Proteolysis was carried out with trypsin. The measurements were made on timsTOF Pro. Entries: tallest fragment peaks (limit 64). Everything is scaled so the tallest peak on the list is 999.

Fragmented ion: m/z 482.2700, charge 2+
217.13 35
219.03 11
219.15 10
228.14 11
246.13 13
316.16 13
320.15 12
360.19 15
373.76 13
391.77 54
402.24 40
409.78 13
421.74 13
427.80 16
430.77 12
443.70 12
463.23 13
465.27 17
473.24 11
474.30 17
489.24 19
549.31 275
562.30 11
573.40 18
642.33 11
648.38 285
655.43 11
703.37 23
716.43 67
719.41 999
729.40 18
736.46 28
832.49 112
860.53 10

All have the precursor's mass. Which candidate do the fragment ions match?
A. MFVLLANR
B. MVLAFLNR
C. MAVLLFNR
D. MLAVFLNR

Candidate D.

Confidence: confident
Peak identities:
- y4, 549.31
- y5, 648.38
- y6, 719.41
- y7, 832.49
- b5, 562.30
- a2, 217.13